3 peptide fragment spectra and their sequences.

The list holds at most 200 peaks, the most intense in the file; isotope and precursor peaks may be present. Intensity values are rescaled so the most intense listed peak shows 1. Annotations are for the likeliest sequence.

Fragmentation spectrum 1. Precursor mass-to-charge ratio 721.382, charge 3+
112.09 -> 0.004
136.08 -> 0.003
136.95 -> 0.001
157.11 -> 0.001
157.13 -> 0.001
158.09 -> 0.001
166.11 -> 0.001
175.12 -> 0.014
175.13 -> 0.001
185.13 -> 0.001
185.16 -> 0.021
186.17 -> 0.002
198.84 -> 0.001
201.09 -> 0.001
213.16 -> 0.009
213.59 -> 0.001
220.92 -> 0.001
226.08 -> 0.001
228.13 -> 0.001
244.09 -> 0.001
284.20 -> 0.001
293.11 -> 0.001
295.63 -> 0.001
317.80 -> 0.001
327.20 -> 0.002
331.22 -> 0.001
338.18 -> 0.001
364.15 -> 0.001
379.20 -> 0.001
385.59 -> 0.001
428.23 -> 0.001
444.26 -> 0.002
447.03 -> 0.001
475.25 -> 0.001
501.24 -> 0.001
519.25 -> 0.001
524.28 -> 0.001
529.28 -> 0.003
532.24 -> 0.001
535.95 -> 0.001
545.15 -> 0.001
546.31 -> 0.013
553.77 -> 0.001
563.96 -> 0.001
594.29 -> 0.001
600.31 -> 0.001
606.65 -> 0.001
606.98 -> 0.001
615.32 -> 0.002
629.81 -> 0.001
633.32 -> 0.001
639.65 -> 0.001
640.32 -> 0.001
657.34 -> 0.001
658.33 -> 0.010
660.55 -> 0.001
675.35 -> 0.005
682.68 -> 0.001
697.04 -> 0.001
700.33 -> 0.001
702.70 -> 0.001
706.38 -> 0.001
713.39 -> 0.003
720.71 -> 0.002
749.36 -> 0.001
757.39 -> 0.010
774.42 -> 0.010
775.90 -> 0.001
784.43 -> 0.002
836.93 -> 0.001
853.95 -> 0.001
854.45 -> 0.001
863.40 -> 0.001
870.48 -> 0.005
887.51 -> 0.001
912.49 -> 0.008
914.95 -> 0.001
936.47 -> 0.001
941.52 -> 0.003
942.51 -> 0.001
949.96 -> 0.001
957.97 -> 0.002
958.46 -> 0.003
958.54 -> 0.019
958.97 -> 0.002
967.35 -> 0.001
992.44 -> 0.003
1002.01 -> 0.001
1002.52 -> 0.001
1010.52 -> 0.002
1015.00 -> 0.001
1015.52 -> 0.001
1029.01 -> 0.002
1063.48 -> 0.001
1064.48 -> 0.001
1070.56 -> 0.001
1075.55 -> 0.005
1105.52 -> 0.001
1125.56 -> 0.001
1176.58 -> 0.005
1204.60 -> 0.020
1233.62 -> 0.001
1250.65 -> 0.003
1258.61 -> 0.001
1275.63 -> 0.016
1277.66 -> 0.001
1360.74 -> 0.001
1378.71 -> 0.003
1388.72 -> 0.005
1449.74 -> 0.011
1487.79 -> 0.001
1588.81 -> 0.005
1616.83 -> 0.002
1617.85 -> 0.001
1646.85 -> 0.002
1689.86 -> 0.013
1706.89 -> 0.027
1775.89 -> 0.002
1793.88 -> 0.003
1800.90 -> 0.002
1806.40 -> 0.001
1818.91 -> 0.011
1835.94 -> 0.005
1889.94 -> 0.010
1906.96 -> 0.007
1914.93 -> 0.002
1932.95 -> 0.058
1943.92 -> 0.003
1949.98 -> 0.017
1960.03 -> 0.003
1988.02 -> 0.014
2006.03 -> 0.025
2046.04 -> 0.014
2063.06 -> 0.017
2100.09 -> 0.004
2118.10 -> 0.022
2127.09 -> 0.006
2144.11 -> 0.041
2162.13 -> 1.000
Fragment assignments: [(175.12, "y1"), (331.22, "y2"), (166.11, "y2++"), (546.31, "y4"), (675.35, "y5"), (338.18, "y5++"), (774.42, "y6"), (887.51, "y7"), (444.26, "y7++"), (958.54, "y8"), (1250.65, "y10"), (1378.71, "y11"), (1449.74, "y12"), (1706.89, "y14"), (853.95, "y14++"), (1835.94, "y15"), (1949.98, "y16"), (2063.06, "y17"), (213.16, "b2"), (327.20, "b3"), (713.39, "b6"), (784.43, "b7"), (912.49, "b8"), (1075.55, "b9"), (1204.60, "b10"), (1275.63, "b11"), (1388.72, "b12"), (1487.79, "b13"), (1616.83, "b14"), (1988.02, "b17"), (157.11, "y1-H2O"), (158.09, "y1-NH3"), (428.23, "y3-NH3"), (529.28, "y4-NH3"), (657.34, "y5-H2O"), (658.33, "y5-NH3"), (757.39, "y6-NH3"), (379.20, "y6-NH3++"), (870.48, "y7-NH3"), (941.52, "y8-NH3"), (1070.56, "y9-NH3"), (1233.62, "y10-NH3"), (1588.81, "y13-NH3"), (1689.86, "y14-NH3"), (1818.91, "y15-NH3"), (1932.95, "y16-NH3"), (2046.04, "y17-NH3"), (594.29, "b10-NH3++"), (1258.61, "b11-NH3"), (629.81, "b11-NH3++"), (185.16, "a2"), (1960.03, "a17"), (2162.13, "p"), (284.20, "ALV internal"), (364.15, "YEA internal"), (501.24, "NETR internal"), (112.09, "immonium R-NH3"), (136.08, "immonium Y"), (186.17, "a2 iso1")]
Peptide call: VLNETRAQYEALVETNRR, probability 90%
Mods: none
Precursor neutral mass: 2161.124 Da
Order taken from the database: T5-R6, T15-N16

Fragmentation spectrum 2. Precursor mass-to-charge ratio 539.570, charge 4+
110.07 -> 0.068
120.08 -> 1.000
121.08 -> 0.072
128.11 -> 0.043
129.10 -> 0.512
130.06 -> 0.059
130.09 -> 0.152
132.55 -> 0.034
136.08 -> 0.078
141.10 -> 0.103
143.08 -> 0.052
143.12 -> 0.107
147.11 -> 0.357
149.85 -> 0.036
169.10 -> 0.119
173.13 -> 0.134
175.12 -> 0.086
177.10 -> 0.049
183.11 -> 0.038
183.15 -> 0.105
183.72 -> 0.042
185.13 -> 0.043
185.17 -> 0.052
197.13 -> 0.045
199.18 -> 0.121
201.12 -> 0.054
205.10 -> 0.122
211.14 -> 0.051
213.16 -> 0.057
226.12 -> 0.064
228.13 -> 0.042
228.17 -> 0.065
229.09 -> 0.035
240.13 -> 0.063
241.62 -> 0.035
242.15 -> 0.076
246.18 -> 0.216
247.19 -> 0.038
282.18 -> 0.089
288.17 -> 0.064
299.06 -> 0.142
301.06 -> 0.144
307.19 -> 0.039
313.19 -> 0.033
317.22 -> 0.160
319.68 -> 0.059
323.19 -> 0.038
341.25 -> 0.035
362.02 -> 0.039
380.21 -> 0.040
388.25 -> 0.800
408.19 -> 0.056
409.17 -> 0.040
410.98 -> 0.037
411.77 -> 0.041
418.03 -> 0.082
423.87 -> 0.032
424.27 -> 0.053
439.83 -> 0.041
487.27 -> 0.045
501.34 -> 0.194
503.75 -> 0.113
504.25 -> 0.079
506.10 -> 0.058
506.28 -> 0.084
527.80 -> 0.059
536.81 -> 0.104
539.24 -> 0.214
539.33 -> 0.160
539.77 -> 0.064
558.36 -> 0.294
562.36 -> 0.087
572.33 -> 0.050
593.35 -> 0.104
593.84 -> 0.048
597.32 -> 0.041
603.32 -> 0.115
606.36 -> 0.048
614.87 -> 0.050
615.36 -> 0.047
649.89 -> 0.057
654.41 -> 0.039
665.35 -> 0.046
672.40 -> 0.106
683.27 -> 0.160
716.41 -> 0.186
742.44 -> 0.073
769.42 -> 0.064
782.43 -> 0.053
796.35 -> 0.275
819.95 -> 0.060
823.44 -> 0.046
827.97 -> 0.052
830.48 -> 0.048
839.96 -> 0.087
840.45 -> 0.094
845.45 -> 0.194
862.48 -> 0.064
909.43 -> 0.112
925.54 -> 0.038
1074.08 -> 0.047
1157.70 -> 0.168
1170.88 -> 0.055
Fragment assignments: [(147.11, "y1"), (246.18, "y2"), (317.22, "y3"), (388.25, "y4"), (501.34, "y5"), (558.36, "y6"), (672.40, "y7"), (205.10, "b2"), (504.25, "b5"), (603.32, "b6"), (716.41, "b7"), (845.45, "b8"), (487.27, "b9++"), (536.81, "b10++"), (593.35, "b11++"), (649.89, "b12++"), (742.44, "b14++"), (827.97, "b16++"), (129.10, "y1-H2O"), (130.09, "y1-NH3"), (228.17, "y2-H2O"), (769.42, "y8-NH3"), (840.45, "y9-NH3"), (527.80, "b10-H2O++"), (177.10, "a2"), (143.08, "AA internal"), (185.13, "IA internal"), (185.17, "VI-CO internal"), (213.16, "VI internal"), (229.09, "NN internal"), (242.15, "GIA internal"), (313.19, "GIAA internal"), (341.25, "KVI internal"), (120.08, "immonium F"), (121.08, "immonium F iso1"), (247.19, "y2 iso1")]
Peptide call: FGGNKVIEKVLIANNGIAAVK, probability 99%
Mods: none
Precursor neutral mass: 2154.251 Da
Order taken from the database: F1-G2, G3-K5, A13-N14

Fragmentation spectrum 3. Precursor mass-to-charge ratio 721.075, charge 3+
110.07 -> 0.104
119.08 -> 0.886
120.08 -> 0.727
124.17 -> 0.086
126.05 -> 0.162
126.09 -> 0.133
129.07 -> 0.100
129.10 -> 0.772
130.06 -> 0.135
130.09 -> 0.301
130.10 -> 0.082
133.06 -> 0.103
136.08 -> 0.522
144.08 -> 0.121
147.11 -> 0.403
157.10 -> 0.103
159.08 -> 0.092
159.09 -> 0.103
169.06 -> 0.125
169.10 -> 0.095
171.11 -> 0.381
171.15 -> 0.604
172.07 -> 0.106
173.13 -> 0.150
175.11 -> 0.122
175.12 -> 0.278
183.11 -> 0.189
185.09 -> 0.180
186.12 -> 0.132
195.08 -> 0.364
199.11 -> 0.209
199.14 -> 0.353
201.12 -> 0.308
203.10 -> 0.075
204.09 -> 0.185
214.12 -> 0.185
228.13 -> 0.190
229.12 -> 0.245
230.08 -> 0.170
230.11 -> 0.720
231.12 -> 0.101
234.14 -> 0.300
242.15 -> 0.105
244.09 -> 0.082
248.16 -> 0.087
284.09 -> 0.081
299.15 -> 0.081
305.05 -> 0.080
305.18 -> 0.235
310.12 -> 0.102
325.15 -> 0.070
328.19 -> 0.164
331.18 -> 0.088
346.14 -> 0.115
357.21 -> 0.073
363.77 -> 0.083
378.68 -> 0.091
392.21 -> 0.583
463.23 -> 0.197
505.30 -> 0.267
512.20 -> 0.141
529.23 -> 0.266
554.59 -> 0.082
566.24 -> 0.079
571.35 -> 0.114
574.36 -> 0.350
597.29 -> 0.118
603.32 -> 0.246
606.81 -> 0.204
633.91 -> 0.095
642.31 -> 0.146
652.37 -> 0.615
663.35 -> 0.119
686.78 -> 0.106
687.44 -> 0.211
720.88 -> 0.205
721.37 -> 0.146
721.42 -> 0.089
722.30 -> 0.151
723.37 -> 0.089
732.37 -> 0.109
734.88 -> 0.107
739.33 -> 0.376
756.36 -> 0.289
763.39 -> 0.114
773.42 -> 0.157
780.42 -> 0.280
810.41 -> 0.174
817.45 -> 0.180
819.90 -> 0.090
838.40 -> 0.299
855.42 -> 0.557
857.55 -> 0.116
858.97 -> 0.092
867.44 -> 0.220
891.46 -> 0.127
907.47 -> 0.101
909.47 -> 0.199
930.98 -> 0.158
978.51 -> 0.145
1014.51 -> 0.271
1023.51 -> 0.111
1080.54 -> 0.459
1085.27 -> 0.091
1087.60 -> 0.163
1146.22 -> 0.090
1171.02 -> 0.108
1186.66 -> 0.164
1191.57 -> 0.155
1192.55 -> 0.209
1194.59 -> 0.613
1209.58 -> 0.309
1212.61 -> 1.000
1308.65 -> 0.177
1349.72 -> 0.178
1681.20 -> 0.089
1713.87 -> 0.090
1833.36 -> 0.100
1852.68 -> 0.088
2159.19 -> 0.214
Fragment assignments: [(147.11, "y1"), (574.36, "y5"), (687.44, "y6"), (857.55, "y8"), (1087.60, "y10"), (1186.66, "y11"), (1349.72, "y12"), (199.14, "b2"), (328.19, "b3"), (129.10, "y1-H2O"), (130.09, "y1-NH3"), (357.21, "y3-NH3"), (171.15, "a2"), (136.08, "immonium Y")]
Peptide call: VVEVGSKIYVDDGLISLQVK, probability 90%
Mods: none
Precursor neutral mass: 2160.203 Da
Order taken from the database: V4-I8, G13-L14, S16-V19

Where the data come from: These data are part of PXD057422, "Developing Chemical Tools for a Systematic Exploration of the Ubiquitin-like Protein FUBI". Taxonomy: Homo sapiens. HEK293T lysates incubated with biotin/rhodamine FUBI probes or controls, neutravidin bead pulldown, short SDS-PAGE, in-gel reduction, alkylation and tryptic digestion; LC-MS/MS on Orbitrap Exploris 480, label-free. Sample conditions: strain: HEK293T; material: cell lysate pulldown; extract: neutravidin affinity pulldown. Proteins were cut into peptides with trypsin. The mass spectrometer used for acquisition was Orbitrap Exploris 480. Peaks come from MaxQuant's processed lists, in which most multiply charged fragments are given as 1+.